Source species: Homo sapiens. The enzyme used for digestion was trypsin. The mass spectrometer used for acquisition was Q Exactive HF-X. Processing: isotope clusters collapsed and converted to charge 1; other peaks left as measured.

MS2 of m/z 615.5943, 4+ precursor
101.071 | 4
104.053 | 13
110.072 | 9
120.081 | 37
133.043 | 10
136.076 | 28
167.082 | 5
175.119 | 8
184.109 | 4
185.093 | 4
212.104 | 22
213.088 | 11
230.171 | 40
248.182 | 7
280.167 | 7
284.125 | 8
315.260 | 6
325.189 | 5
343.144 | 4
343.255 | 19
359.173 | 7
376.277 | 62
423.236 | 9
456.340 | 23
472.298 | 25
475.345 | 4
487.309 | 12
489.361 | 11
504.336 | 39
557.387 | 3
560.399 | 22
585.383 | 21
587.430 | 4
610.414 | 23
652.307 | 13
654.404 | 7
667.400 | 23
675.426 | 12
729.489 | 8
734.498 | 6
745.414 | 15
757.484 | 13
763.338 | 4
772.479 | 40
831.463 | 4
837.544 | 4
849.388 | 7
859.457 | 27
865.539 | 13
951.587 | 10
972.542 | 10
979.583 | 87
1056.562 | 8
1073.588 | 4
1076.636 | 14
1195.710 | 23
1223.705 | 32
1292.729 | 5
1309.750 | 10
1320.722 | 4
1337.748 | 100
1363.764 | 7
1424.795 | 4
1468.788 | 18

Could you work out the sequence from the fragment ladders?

Precursor m/z 615.5943, charge 4+, neutral mass 2458.348 Da.

Starting from water plus a proton (19.018), the y series reads from the C-terminus:
y1 376.277: +357.259 = K(+229.16)
y2 504.336: +128.059 = Q
y3 667.400: +163.064 = Y
Interval from the last y ion to the full peptide (MH+): 1791.96 = an unread stretch

b series, reading in from the N-terminus, initial value a proton (1.007):
b1 587.430: +586.423 = K(+229.16) with the terminal +229.16
b2 734.498: +147.068 = F
b3 865.539: +131.041 = M
b4 979.583: +114.044 = N
b5 1076.636: +97.053 = P
b6 1223.705: +147.069 = F
b7 1337.748: +114.043 = N
b8 1468.788: +131.040 = M

The complement of y 667.400 lies 324.17 from b 1468.788: an unread stretch

So far the sequence reads (+229.16)-K(+229.16)FMNPFNM{324.17}YQK(+229.16), with masses in place of the unread parts.

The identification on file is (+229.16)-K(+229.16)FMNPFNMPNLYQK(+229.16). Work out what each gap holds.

The gap of 324.17 is PNL, calculated 324.180.
Calculated mass 2458.347 Da; observed 2458.348 Da.

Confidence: very strong
Fragment assignments: y(1)+ = 376.277, y(2)+ = 504.336, y(3)+ = 667.400, b(1)+ = 587.430, b(2)+ = 734.498, b(3)+ = 865.539, b(4)+ = 979.583, b(5)+ = 1076.636, b(6)+ = 1223.705, b(7)+ = 1337.748, b(8)+ = 1468.788, y(2)-NH3+ = 487.309, b(7)-NH3+ = 1320.722, a(3)+ = 837.544, a(4)+ = 951.587, a(6)+ = 1195.710, a(7)+ = 1309.750, int(NP-CO) = 184.109, int(NP) = 212.104, int(PNL) = 325.189, int(MNP) = 343.144, int(NPF) = 359.173, imm Q = 101.071, imm M = 104.053, imm F = 120.081, imm Y = 136.076, tag ion = 230.171